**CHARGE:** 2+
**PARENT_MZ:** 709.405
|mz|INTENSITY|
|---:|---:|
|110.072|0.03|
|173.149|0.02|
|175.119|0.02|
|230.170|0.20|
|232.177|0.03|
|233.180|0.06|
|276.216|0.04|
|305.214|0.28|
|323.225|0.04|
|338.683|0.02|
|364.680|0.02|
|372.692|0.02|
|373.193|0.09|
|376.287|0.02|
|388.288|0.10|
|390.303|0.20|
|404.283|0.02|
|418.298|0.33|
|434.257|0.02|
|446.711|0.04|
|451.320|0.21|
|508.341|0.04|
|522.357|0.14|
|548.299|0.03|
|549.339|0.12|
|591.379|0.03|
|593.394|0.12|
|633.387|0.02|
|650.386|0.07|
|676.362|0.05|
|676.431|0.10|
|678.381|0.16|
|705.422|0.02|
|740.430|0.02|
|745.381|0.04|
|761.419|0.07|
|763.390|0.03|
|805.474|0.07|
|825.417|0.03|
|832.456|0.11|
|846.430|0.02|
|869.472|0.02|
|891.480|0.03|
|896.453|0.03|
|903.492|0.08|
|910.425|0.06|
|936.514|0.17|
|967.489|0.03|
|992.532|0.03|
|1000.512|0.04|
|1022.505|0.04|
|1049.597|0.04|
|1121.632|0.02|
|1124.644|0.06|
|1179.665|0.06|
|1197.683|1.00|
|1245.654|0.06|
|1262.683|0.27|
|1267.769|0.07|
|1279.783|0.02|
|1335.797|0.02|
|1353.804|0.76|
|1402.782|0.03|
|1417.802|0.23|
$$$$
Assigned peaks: y1 +K[TMTpro] (451.320); y2 +A (522.357); y3 +A (593.394); y4 +M[Oxidation] (740.430); y5 +E (869.472); y6 +M (1000.512); b1 +[TMTpro]-I (418.298); b2 +M (549.339); b3 +E (678.381); b4 +M[Oxidation] (825.417); b5 +A (896.453); b6 +A (967.489); y4-CH4SO (676.431); y5-CH4SO (805.474); y6-CH4SO (936.514); b4-CH4SO (761.419); b5-CH4SO (832.456); b6-CH4SO (903.492); a1 (390.303); a3 (650.386); p (1417.802); intact tag (305.214)
Best candidate: [TMTpro]-IMEM[Oxidation]AAK[TMTpro]
How sure: confident
Other contenders: -
Chemical formula: C49[13C]14H110N10[15N]4O17S2; Monoisotopic mass: 1416.7966 Da; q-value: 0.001; Source protein: 4-trimethylaminobutyraldehyde dehydrogenase isoform X1 (ALDH9A1, A0A9F2WJ41); Protein positions: 288-294; Species: Python bivittatus; Precursor neutral mass: 1416.795 Da

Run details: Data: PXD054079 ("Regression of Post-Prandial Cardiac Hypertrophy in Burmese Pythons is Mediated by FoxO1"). The sample analysed here came from Python bivittatus. Recorded for this sample: material: heart ventricle tissue; mixed: pooled feeding timepoints (TMT multiplex). Digestion was done with trypsin. Run on Q Exactive HF-X. Fragments with a clear isotope pattern were recalculated as singly charged ions.